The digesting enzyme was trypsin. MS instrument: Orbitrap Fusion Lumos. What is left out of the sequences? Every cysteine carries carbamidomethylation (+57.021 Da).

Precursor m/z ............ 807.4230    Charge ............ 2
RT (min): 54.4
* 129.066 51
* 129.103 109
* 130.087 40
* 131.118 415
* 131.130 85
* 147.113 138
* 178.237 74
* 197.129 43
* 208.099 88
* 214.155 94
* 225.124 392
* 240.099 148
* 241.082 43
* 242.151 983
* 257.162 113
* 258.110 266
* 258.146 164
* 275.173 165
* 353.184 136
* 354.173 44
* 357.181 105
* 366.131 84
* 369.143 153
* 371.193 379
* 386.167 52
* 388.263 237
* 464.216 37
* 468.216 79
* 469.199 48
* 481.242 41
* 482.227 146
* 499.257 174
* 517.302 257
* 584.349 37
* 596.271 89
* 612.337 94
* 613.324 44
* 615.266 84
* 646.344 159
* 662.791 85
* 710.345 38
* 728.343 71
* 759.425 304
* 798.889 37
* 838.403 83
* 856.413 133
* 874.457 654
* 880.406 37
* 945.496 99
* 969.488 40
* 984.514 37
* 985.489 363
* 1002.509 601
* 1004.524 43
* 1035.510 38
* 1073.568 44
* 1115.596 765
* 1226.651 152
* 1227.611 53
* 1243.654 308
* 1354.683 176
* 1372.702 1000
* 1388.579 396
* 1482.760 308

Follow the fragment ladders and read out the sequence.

Precursor: m/z 807.4230; charge: 2+; neutral mass: 1612.831 Da.

We read the y series from the C-terminus, starting from water plus a proton (19.018):
y1 147.113: +128.095 = K
y2 275.173: +128.060 = Q
y3 388.263: +113.090 = L/I
y4 517.302: +129.039 = E
y5 646.344: +129.042 = E
y6 759.425: +113.081 = L/I
y7 874.457: +115.032 = D
y8 1002.509: +128.052 = Q
y9 1115.596: +113.087 = L/I
y10 1243.654: +128.058 = Q
y11 1372.702: +129.048 = E
From the last y ion to the intact peptide (MH+): 241.14 = a gap that fits L/I + Q (order open)

b series read N-terminus first; origin at a proton (1.007):
b2 242.151: +241.144 = a gap that fits L/I + Q (order open)
b3 371.193: +129.042 = E
b4 499.257: +128.064 = Q
b5 612.337: +113.080 = L/I

These steps get as far as [241.144]EQLQDLEELQK, leaving the gaps open. L stands for leucine or isoleucine, which have the same mass.

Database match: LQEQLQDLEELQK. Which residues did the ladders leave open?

241.144: LQ, 241.143 by calculation
The whole peptide comes to 1612.831 Da, against 1612.831 measured.

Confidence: 99%
Explained peaks: 147.113: y(1), 275.173: y(2), 388.263: y(3), 517.302: y(4), 646.344: y(5), 759.425: y(6), 874.457: y(7), 1002.509: y(8), 1115.596: y(9), 1243.654: y(10), 1372.702: y(11), 242.151: b(2), 371.193: b(3), 499.257: b(4), 612.337: b(5), 129.103: y(1)-H2O, 130.087: y(1)-NH3, 257.162: y(2)-H2O, 258.146: y(2)-NH3, 984.514: y(8)-H2O, 985.489: y(8)-NH3, 613.324: y(10)-H2O++, 1354.683: y(11)-H2O, 1482.760: y(12)-H2O, 225.124: b(2)-NH3, 353.184: b(3)-H2O, 481.242: b(4)-H2O, 482.227: b(4)-NH3, 838.403: b(7)-NH3, 214.155: a(2), 240.099: int. QE-H2O, 258.110: int. QE, 357.181: int. LQD, 386.167: int. QEQ